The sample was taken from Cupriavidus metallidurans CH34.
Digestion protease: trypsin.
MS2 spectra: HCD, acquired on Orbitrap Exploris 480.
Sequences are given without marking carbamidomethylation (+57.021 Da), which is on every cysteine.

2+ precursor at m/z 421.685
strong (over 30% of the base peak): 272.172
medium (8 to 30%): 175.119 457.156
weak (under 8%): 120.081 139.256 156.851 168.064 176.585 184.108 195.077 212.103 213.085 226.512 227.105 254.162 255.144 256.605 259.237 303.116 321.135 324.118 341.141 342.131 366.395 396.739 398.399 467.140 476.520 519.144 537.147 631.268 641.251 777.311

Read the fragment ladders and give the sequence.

The precursor m/z of 421.685 at charge 2+ translates to a neutral mass of 841.355 Da.

y series, C-terminal residue first, counted from water plus a proton (19.018):
y1 175.119: +156.101 = R
y2 272.172: +97.053 = P
y? 631.268: +359.096 = an open gap
Last y -> MH+ (whole peptide): 211.09 = maybe N + P; order not shown

Here is the b series, read from the N-terminus and starting from a proton (1.007):
b2 212.103: +211.096 = maybe N + P; order not shown
b3 341.141: +129.038 = E

The complement of y 272.172 lies 230.06 from b 341.141: tentatively D + D

Result: <gap 211.096>E<gap 230.06>PR, incomplete where a mass is shown.

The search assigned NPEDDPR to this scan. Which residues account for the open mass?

NP weighs 211.096, for the gap of 211.096.
DD weighs 230.054, for the gap of 230.06.
Whole peptide: calculated 841.357 Da, measured 841.355.

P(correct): 85%
What each peak is: 175.12 (y1), 184.11 (a2), 195.08 (b2-NH3), 212.10 (b2), 213.09 (int DP), 227.11 (int PE), 254.16 (y2-H2O), 255.14 (y2-NH3), 272.17 (y2), 324.12 (b3-NH3), 341.14 (b3), 342.13 (int PED), 457.16 (int PEDD), 631.27 (y5)